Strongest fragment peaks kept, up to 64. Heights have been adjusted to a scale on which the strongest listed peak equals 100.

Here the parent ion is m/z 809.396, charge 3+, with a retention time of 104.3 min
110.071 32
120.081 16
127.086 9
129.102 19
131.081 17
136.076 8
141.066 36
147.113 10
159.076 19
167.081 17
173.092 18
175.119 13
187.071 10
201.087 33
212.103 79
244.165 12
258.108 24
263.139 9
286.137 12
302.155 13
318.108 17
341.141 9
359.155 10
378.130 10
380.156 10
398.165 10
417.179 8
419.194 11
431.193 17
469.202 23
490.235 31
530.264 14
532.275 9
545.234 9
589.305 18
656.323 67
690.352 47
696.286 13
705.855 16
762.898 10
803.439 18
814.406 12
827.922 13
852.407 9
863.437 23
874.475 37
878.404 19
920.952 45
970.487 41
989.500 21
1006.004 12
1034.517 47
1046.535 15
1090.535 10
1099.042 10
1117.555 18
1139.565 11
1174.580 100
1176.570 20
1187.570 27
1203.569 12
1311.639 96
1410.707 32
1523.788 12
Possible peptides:
* GTAEGAVDAMLVHGQDAITVSNGGR - 99%
PTMs: none
Chemical formula: C99H164N32O37S
Monoisotopic mass: 2425.1656 Da
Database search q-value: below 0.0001
Source protein: ER membrane protein complex subunit 1 (Emc1, Q8C7X2)
Protein positions: 82-106
Measured neutral mass: 2425.166 Da
Annotated peaks: 110.071: imm. H, 131.081: a2, 141.066: b2-H2O, 159.076: b2, 173.092: internal-TA, 175.119: y1, 187.071: internal-EG, 201.087: internal-AE, 212.103: b3-H2O, 258.108: internal-AEG, 286.137: internal-AVD, 359.155: b4, 398.165: b5-H2O, 417.179: internal-VDAM, 431.193: internal-DAML, 469.202: b6-H2O, 490.235: y5, 589.305: y6, 656.323: y13^2, 690.352: y7, 705.855: y14^2, 803.439: y8, 827.922: y16^2, 863.437: y17^2, 874.475: y9, 920.952: y18^2, 970.487: y19^2, 989.500: y10, 1006.004: y20^2, 1034.517: y21^2, 1099.042: y22^2, 1117.555: y11, 1174.580: y12, 1176.570: y24-NH3^2, 1311.639: y13, 1410.707: y14, 1523.788: y15

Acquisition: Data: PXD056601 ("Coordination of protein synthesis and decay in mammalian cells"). The sample under study is from Mus musculus. Proteins were cut into peptides with trypsin. Instrument and fragmentation method: Orbitrap Exploris 480, HCD.